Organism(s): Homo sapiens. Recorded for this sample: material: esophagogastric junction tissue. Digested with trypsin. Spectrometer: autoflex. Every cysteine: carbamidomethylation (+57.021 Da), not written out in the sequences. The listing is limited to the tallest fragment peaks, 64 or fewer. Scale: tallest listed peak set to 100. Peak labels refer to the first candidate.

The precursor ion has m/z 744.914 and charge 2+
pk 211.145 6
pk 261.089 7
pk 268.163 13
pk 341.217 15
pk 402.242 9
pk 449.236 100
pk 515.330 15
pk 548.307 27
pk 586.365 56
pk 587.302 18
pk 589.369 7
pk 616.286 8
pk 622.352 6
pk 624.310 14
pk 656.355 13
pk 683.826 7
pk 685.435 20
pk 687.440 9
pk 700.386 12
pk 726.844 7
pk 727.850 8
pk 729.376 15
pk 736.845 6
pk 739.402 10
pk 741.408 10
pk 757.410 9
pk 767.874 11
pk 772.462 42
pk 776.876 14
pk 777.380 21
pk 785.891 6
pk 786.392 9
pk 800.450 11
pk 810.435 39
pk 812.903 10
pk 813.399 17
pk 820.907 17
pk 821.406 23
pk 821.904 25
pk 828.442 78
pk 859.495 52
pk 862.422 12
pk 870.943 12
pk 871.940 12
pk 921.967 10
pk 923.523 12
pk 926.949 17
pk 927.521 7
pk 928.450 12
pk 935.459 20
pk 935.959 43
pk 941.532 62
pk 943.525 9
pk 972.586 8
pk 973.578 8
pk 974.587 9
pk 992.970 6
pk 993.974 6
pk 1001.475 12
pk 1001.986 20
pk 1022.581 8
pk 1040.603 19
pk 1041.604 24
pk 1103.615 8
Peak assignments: y4 449.236, b8 828.442, b9 941.532, b8-H2O 810.435, y5 548.307, b10 iso1 1041.604, b10 1040.603, b3 341.217, int. PIG 268.163, b6 656.355, b9-H2O 923.523, a8 800.450, b7-H2O 739.402, b7 757.410, b10-H2O 1022.581
First choice: VLQLSDTAIVPIGY (highly likely)
Modified residues: none; Cleavages seen: 6 of 13; Source protein: Coronin-7 (CORO7, P57737); Residues: 330-343; Species: Homo sapiens; Observed mass: 1487.813 Da